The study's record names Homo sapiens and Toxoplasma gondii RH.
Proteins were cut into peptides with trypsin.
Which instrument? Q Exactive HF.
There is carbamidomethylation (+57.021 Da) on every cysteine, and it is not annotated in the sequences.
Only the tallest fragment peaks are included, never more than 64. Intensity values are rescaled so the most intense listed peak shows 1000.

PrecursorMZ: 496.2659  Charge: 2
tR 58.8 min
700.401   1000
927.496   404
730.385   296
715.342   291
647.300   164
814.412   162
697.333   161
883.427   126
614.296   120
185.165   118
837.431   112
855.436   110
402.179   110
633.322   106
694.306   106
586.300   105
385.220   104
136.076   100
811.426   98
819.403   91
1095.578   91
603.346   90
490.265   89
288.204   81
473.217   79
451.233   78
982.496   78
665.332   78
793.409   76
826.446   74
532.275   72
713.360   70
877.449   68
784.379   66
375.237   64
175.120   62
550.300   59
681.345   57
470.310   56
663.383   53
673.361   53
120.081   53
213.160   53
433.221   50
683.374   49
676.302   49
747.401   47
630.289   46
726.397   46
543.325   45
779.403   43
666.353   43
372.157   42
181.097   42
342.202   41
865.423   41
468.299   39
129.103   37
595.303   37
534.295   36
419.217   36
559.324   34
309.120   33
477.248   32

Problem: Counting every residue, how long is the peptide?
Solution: Residue count: 8.

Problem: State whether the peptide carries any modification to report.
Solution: No, none to report.

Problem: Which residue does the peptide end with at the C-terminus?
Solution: R, arginine.

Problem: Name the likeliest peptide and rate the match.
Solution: YQPIDSIR (0.99)

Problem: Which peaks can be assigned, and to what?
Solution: imm. Y (136.076); y1 (175.120); y2 (288.204); b3-NH3 (372.157); y3 (375.237); y4 (490.265); y5 (603.346); y6-NH3 (683.374); y6 (700.401); y7-NH3 (811.426)

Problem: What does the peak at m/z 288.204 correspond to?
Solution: m/z 288.204 represents y2, namely the last 2 residues (IR), charge 1+.

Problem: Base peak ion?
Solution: The ion observed at m/z 700.401 is y6. It represents the last 6 residues (PIDSIR), charge 1+.

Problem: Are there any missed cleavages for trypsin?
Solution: The peptide contains none.

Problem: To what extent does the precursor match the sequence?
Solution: Calc. m/z 496.2640, error +3.8 ppm.